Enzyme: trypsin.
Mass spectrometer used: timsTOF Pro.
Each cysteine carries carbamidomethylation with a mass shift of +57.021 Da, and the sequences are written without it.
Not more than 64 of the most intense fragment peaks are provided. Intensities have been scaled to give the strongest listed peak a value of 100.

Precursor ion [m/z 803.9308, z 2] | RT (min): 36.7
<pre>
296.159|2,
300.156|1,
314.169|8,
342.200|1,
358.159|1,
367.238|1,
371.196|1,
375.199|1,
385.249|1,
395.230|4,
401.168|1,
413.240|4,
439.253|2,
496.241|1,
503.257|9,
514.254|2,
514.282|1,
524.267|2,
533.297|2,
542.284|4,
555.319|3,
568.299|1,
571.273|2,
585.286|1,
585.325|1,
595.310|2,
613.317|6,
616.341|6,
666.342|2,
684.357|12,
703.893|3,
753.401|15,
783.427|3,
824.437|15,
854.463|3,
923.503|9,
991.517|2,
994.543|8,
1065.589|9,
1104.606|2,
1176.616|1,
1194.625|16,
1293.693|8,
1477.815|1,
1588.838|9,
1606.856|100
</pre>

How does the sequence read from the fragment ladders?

From precursor m/z 803.9308 and charge 2+, the neutral mass comes to 1605.847 Da.

The y-ion series, read from the C-terminus, with a start of 19.018 (water plus a proton):
y ion 375.199: +356.181 = residues not identified by this step
y ion 503.257: +128.058 = Q
y ion 616.341: +113.084 = L/I
y ion 753.401: +137.060 = H
y ion 824.437: +71.036 = A
y ion 923.503: +99.066 = V
y ion 994.543: +71.040 = A
y ion 1065.589: +71.046 = A
y ion 1194.625: +129.036 = E
y ion 1293.693: +99.068 = V
y ion 1477.815: +184.122 = a gap consistent with A + L/I
Mass difference, last y ion to MH+: 129.04 = E

From a start of one proton (1.007), the b ions read from the N-terminal end:
b ion 314.169: +313.162 = residues not identified by this step
b ion 413.240: +99.071 = V
b ion 542.284: +129.044 = E
b ion 613.317: +71.033 = A
b ion 684.357: +71.040 = A
b ion 783.427: +99.070 = V
b ion 854.463: +71.036 = A
b ion 991.517: +137.054 = H
b ion 1104.606: +113.089 = L/I

Result: E[184.122 Da]VEAAVAHLQ[356.181 Da], incomplete where a mass is shown. Any L could be I.

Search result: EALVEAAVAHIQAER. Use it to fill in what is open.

- AL: calculated 184.121, observed 184.122
- AER: calculated 356.181, observed 356.181
Its calculated mass is 1605.847 Da, and the precursor gives 1605.847.

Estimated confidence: 0.99
Labelled peaks: 296.159 b3-H2O+, 300.156 int. VEA, 314.169 b3+, 342.200 int. LVE, 371.196 int. VEAA, 375.199 y3+, 395.230 b4-H2O+, 413.240 b4+, 503.257 y4+, 524.267 b5-H2O+, 533.297 y10++, 542.284 b5+, 585.325 a6+, 595.310 b6-H2O+, 613.317 b6+, 616.341 y5+, 666.342 b7-H2O+, 684.357 b7+, 703.893 y13++, 753.401 y6+, 783.427 b8+, 824.437 y7+, 854.463 b9+, 923.503 y8+, 991.517 b10+, 994.543 y9+, 1065.589 y10+, 1104.606 b11+, 1176.616 y11-H2O+, 1194.625 y11+, 1293.693 y12+, 1477.815 y14+, 1606.856 precursor+